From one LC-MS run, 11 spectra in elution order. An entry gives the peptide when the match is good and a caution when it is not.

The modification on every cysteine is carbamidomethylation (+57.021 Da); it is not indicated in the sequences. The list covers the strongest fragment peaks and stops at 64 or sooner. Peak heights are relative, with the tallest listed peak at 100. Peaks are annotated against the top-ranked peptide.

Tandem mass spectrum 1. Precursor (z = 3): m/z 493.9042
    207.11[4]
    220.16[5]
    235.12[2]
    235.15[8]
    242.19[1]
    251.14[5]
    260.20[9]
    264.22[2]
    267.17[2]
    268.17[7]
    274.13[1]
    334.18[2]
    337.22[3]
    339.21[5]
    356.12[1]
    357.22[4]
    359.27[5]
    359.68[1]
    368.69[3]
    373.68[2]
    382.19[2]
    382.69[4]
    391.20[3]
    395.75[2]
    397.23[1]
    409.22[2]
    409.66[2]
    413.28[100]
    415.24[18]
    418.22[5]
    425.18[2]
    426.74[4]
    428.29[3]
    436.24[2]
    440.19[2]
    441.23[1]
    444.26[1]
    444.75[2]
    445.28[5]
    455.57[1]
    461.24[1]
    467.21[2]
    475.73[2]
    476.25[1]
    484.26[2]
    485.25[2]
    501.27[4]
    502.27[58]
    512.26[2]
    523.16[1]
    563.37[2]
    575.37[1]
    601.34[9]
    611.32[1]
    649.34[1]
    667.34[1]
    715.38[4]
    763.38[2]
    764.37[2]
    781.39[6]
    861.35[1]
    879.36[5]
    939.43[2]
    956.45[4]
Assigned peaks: y2 268.17 | y3 415.24 | y4 502.27 | y5 601.34 | y6 715.38 | b2 220.16 | b3 357.22 | b8 879.36 | b8²⁺ 440.19 | y2-NH3 251.14 | y3-H2O 397.23 | y4-H2O 484.26 | b3-H2O 339.21 | b7-H3PO4 667.34 | b7-H3PO4²⁺ 334.18 | b8-H3PO4 781.39 | b8-H2O 861.35 | b8-H3PO4²⁺ 391.20 | internal HP 235.12 | internal PS(ph)GSN 523.16
Hits:
#1 SK(+4)HPS(ph)GSNVSFSR(+6) | moderate, 75%
#2 SK(+4)HPSGS(ph)NVSFSR(+6) | very weak, 25%
Positional isomers that this scan does not fully resolve.

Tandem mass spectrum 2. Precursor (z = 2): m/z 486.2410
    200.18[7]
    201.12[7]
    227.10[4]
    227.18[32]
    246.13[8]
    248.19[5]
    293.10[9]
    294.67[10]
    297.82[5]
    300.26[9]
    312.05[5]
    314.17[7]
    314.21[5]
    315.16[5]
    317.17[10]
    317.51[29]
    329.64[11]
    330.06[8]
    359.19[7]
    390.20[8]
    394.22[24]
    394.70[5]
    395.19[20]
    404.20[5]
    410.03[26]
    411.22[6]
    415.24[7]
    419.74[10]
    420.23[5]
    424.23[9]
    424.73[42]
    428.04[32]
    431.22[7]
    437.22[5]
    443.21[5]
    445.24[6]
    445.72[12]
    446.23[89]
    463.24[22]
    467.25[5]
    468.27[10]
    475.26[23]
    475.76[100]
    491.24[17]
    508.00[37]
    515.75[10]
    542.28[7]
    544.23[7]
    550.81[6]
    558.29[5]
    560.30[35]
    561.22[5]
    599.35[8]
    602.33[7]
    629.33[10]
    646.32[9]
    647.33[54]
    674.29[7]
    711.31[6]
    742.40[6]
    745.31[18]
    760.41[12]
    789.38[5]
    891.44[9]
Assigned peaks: y3 394.22 | y4 561.22 | y5²⁺ 329.64 | y6 745.31 | b2 227.18 | b3 314.21 | y4-H3PO4 463.24 | y5-H3PO4 560.30 | y6-H3PO4 647.33 | y7-H3PO4 760.41 | b6-H2O 674.29
Hits:
#1 LLSPS(ph)NEK(+4) | very strong, 99%
Error: +0.0 ppm
Intensity explained: 24%
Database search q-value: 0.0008

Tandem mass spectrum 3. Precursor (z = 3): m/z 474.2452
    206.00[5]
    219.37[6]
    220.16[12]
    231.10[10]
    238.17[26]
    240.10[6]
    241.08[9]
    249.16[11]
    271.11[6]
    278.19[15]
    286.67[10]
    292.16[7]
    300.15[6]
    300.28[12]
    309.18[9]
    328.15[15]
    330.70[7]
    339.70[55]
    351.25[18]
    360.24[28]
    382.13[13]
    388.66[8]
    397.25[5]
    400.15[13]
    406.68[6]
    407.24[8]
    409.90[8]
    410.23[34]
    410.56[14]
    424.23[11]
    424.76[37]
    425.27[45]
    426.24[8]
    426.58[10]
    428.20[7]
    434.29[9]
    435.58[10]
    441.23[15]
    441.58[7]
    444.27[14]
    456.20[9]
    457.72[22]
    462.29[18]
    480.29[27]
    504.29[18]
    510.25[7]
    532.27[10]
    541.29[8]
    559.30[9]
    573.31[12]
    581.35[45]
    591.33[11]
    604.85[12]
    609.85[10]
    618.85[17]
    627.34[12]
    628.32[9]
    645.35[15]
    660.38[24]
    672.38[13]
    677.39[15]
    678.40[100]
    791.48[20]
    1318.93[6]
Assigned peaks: y2 238.17 | y3 351.25 | y4 480.29 | y5 581.35 | y6 678.40 | y6²⁺ 339.70 | y7 791.48 | y2-H2O 220.16 | y4-H2O 462.29 | y6-H2O 660.38 | y6-H2O²⁺ 330.70 | y11-H3PO4²⁺ 604.85 | b3-H3PO4 271.11 | b4-H3PO4 400.15 | b5-H3PO4 532.27 | b6-H3PO4 645.35 | precursor-H3PO4³⁺ 441.58 | internal TE 231.10 | internal PTE 328.15 | internal LPTE 441.23
Hits:
#1 NS(ph)SEK(+4)LPTELSK(+4) | moderate, 65%
#2 NSS(ph)EK(+4)LPTELSK(+4) | very weak, 35%
Positional isomers that this scan does not fully resolve.

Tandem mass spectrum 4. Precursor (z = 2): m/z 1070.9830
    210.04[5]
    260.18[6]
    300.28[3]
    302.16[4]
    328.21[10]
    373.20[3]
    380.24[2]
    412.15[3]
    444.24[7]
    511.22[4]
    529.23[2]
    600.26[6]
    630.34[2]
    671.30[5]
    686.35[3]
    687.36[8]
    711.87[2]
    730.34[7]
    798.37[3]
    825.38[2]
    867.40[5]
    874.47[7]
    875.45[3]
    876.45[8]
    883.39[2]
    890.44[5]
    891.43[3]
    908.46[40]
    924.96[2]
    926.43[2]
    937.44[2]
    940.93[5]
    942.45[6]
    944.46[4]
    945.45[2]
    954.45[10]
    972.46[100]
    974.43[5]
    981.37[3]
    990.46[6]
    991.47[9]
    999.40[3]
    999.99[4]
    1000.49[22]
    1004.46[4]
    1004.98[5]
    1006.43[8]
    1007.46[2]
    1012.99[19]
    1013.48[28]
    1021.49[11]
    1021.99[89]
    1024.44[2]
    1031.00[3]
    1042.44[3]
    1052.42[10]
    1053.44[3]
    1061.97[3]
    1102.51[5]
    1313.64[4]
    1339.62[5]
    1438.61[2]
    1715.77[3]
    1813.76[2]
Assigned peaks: y2 328.21 | y6 798.37 | b2 260.18 | b6 730.34 | b14 1813.76 | y8-H3PO4 1004.46 | y10-H3PO4 1313.64 | y15-H3PO4²⁺ 940.93 | b14-H3PO4 1715.77 | precursor-H3PO4²⁺ 1021.99 | precursor-H2O²⁺ 1061.97
Hits:
#1 R(+6)PPEEDFR(+6)HS(ph)PEEDFR(+6) | strong, 90%
Error: +0.2 ppm
Intensity explained: 25%
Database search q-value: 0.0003

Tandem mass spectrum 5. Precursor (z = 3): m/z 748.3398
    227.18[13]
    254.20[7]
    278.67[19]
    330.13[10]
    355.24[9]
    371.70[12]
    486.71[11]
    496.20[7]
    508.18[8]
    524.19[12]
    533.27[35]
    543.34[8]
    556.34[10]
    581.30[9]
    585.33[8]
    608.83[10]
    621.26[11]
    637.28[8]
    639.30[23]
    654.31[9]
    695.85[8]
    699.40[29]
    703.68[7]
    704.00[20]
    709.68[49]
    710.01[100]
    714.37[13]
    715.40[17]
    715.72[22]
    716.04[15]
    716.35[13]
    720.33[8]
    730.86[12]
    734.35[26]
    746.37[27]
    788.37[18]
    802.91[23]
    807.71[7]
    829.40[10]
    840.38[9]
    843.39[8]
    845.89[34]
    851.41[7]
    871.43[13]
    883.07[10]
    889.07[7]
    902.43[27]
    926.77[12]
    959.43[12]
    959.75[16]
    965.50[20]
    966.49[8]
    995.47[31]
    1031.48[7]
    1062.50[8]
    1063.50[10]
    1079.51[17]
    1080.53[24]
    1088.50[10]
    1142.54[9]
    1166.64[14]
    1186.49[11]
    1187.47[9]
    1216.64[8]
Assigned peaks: y7 840.38 | b6 654.31 | b9 965.50 | b10 1080.53 | y5-H3PO4 556.34 | y5-H3PO4²⁺ 278.67 | y7-H3PO4²⁺ 371.70 | y10-H3PO4²⁺ 533.27 | y12-H3PO4²⁺ 639.30 | y13-H3PO4²⁺ 695.85 | y14-H3PO4²⁺ 746.37 | y15-H3PO4²⁺ 802.91 | y15-NH3²⁺ 843.39 | y16-H3PO4²⁺ 871.43 | b5-NH3 524.19 | b6-NH3 637.28 | b8-NH3 851.41 | b10-H2O 1062.50 | b10-NH3 1063.50
Hits:
#1 QSGMHLTLPDAHDADSGS(ph)R(+6)R(+6) | weak, 50%
#2 QSGMHLTLPDAHDADS(ph)GSR(+6)R(+6) | very weak, 35%
Positional isomers that this scan does not fully resolve.

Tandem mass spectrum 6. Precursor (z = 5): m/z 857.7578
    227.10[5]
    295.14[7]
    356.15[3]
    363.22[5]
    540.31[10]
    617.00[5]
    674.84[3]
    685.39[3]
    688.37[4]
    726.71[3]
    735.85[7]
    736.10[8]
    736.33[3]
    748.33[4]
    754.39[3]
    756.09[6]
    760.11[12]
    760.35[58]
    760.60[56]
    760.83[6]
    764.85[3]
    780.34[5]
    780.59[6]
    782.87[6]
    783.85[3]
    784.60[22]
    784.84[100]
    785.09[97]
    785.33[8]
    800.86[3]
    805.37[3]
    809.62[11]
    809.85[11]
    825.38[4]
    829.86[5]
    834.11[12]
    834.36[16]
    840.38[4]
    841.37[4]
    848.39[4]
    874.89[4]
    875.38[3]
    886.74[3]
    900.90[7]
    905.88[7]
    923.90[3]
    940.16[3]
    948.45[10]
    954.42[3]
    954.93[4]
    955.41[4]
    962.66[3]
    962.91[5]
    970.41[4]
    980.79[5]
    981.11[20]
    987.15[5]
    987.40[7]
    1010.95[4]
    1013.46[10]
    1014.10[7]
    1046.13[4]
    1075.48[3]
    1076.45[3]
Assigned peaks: y3 363.22 | y12²⁺ 674.84 | y14²⁺ 782.87 | y15²⁺ 840.38 | y16²⁺ 923.90 | b2 227.10 | b17²⁺ 1010.95 | b18²⁺ 1075.48 | y16-H3PO4²⁺ 874.89 | b7-H2O 805.37
Hits:
#1 EPIPEEQEM(ox)DFR(+6)PVDEGEECS(ph)DSEGSHNEEAK(+4)EPDK(+4) | weak, 55%

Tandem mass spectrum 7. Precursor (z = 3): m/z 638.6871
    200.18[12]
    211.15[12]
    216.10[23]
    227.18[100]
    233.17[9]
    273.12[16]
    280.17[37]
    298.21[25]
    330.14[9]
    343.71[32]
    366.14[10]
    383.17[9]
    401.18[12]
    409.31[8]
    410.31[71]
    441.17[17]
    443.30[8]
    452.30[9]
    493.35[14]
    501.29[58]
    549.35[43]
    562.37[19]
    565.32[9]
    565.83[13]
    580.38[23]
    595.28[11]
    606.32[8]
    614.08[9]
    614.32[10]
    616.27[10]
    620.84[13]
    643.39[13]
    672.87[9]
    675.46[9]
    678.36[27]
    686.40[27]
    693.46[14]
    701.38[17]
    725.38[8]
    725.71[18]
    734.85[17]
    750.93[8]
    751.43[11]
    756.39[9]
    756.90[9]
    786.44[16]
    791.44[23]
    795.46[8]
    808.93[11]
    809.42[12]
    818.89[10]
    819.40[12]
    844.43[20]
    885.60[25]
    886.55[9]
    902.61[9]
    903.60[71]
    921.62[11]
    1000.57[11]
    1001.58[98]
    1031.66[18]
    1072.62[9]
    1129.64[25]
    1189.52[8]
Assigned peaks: y3 410.31 | y5 678.36 | y6 791.44 | y8 1001.58 | y8²⁺ 501.29 | y9 1072.62 | y10 1129.64 | y10²⁺ 565.32 | y12²⁺ 672.87 | y13²⁺ 701.38 | y15²⁺ 808.93 | y16²⁺ 844.43 | b2 227.18 | b3 298.21 | y4-H3PO4 493.35 | y5-H3PO4 580.38 | y6-H3PO4 693.46 | y8-H3PO4 903.60 | y8-H3PO4²⁺ 452.30 | y10-H3PO4 1031.66 | y11-NH3²⁺ 620.84 | y14-NH3²⁺ 756.90 | y16-H3PO4²⁺ 795.46 | internal PL 211.15 | internal SQ 216.10 | internal SQG 273.12 | internal GSQG 330.14 | internal QGSQ 401.18
Hits:
#1 LLASQGSQGAPLLST(ph)PK(+4)R(+6) | strong, 95%
Error: +0.7 ppm
Intensity explained: 60%
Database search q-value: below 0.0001

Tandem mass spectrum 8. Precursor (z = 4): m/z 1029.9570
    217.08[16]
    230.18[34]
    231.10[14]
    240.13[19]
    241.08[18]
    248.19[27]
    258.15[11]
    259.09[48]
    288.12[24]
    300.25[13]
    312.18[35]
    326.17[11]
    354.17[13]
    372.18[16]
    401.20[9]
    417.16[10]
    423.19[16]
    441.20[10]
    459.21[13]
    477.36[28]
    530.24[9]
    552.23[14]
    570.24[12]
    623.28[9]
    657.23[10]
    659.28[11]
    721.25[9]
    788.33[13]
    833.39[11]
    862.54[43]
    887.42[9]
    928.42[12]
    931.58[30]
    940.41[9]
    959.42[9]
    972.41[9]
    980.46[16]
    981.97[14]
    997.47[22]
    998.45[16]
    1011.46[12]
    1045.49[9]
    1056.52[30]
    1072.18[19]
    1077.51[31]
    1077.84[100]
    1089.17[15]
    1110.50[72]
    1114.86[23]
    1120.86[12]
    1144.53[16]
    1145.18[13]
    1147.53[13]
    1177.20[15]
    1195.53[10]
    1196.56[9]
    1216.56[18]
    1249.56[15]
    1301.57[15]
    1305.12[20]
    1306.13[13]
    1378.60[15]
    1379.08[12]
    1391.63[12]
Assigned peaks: y2 248.19 | y4 477.36 | y20²⁺ 1195.53 | y22²⁺ 1305.12 | y30³⁺ 1110.50 | y32³⁺ 1177.20 | b2 259.09 | b3 372.18 | b4 459.21 | b6 659.28 | b7 788.33 | y2-H2O 230.18 | b2-H2O 241.08 | b3-H2O 354.17 | b4-H2O 441.20 | b5-H2O 570.24 | a2 231.10 | internal SEA 288.12 | internal ISEA 401.20 | internal SEAE 417.16
Hits:
#1 EEISEAEPGGGS(ph)LGDGR(+6)PPEESAHEMM(ox)EEEEEIPK(+4)PK(+4) | weak, 45%
#2 EEISEAEPGGGS(ph)LGDGR(+6)PPEESAHEM(ox)MEEEEEIPK(+4)PK(+4) | very weak, 35%
#3 EEISEAEPGGGSLGDGR(+6)PPEES(ph)AHEM(ox)MEEEEEIPK(+4)PK(+4) | very weak, 5%
Positional isomers that this scan does not fully resolve.

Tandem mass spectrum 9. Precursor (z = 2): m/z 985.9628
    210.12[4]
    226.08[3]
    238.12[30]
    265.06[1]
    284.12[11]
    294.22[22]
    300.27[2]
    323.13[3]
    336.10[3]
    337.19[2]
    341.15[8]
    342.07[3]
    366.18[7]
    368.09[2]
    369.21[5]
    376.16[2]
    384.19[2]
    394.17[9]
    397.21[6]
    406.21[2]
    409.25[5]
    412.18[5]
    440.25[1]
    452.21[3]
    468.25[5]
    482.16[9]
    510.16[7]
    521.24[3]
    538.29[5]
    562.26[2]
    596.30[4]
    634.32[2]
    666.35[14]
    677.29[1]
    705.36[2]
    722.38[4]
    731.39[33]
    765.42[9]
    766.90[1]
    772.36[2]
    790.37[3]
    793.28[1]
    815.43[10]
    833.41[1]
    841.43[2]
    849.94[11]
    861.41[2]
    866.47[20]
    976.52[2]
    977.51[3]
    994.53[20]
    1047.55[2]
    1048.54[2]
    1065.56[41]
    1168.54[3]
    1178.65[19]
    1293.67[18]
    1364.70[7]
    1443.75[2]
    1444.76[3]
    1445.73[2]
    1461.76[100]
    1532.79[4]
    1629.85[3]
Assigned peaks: y2 294.22 | y3 409.25 | y4 538.29 | y5 666.35 | y6 765.42 | y7 866.47 | y8 994.53 | y9 1065.56 | y10 1178.65 | y11 1293.67 | y12 1364.70 | y13 1461.76 | y13²⁺ 731.39 | y14 1532.79 | y14²⁺ 766.90 | y15 1629.85 | y15²⁺ 815.43 | b3 342.07 | b5 510.16 | b8 793.28 | y8-H2O 976.52 | y9-H2O 1047.55 | y9-NH3 1048.54 | y13-H2O 1443.75 | y13-H2O²⁺ 722.38 | y16-H3PO4²⁺ 849.94 | b4-H3PO4 341.15 | b5-H3PO4 412.18 | a5 482.16 | internal S(ph)P 265.06 | internal PAD 284.12 | internal S(ph)PA 336.10 | internal PAPA 337.19 | internal PADI 397.21 | internal PAPAD 452.21 | internal PADIA 468.25 | internal PADIAQ 596.30 | y13-H2O M+1 1444.76
Hits:
#1 SSS(ph)PAPADIAQTVQEDLR(+6) | strong, 95%
Error: +1.1 ppm
Intensity explained: 81%

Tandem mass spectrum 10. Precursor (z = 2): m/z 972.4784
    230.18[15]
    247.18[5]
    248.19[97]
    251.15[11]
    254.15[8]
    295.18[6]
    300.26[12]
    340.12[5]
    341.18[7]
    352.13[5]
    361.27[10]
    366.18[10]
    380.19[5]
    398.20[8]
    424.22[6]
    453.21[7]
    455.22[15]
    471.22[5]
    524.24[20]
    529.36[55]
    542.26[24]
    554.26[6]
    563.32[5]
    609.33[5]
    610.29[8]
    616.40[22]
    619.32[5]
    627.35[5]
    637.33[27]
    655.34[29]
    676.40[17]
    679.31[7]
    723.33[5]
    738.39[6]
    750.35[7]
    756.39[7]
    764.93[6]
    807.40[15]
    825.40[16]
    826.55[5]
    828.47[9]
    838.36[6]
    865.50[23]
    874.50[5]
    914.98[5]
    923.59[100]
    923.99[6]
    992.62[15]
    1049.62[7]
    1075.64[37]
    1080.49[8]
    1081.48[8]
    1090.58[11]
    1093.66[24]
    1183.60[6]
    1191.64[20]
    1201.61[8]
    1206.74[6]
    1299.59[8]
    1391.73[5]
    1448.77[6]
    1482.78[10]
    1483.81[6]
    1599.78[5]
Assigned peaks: y2 248.19 | y3 361.27 | y5 529.36 | y6 616.40 | y8 826.55 | y9 923.59 | y10 1090.58 | y11 1191.64 | y13 1391.73 | y14 1448.77 | b3 352.13 | y2-H2O 230.18 | y10-H3PO4 992.62 | y11-H3PO4 1093.66 | y12-H3PO4 1206.74 | b3-H3PO4 254.15 | b4-H3PO4 341.18 | b5-H3PO4 398.20 | b6-H3PO4 455.22 | b7-H3PO4 542.26 | b8-H3PO4 655.34 | b9-H3PO4 756.39 | internal PPLSPA 563.32
Hits:
#1 ALS(ph)SGGSITS(ph)PPLSPALPK(+4) | strong, 90%
#2 ALSS(ph)GGSITS(ph)PPLSPALPK(+4) | very weak, 10%
Positional isomers that this scan does not fully resolve.
Error: +3.4 ppm
Intensity explained: 57%
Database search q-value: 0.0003

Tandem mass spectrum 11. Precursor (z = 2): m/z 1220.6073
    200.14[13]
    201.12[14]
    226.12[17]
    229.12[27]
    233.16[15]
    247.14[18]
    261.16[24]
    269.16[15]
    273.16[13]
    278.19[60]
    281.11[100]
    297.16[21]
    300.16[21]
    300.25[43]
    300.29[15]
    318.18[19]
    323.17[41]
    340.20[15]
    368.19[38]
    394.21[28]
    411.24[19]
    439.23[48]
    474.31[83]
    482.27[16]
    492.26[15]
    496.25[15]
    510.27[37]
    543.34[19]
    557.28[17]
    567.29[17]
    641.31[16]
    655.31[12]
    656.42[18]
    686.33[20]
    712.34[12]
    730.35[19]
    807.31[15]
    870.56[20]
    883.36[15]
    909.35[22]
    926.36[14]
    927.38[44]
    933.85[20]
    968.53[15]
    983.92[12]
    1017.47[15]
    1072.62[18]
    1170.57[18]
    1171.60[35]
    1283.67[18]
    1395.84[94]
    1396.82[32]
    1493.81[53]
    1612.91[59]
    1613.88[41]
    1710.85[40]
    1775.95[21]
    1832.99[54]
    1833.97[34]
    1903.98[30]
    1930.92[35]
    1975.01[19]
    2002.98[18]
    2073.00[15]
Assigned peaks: y2 278.19 | y4 474.31 | y5 641.31 | y8 968.53 | y10 1170.57 | y11 1283.67 | y13 1493.81 | y15 1710.85 | y17 1930.92 | y19 2073.00 | b3 226.12 | b4 297.16 | b5 368.19 | b6 439.23 | b7 510.27 | b8 567.29 | b9 730.35 | y2-NH3 261.16 | y5-H3PO4 543.34 | y6-H3PO4 656.42 | y8-H3PO4 870.56 | y10-H3PO4 1072.62 | y13-H3PO4 1395.84 | y15-H3PO4 1612.91 | y16-H3PO4 1775.95 | y17-H3PO4 1832.99 | y18-H3PO4 1903.98 | y19-H3PO4 1975.01 | b7-H2O 492.26 | b9-H2O 712.34 | a4 269.16 | a5 340.20 | a6 411.24 | a7 482.27 | precursor-H3PO4²⁺ 1171.60 | internal LS 201.12 | internal DL 229.12
Hits:
#1 GPAAAAAGYGCPLLSDLTLS(ph)PVPR(+6) | very strong, 99%
Error: +1.5 ppm
Intensity explained: 62%
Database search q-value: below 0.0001

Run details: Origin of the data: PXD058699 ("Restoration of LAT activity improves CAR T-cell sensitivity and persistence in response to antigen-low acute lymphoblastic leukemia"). The analysed material came from Homo sapiens. Proteins were proteolysed with trypsin. The instrument was Q Exactive HF-X, and the fragmentation method was HCD.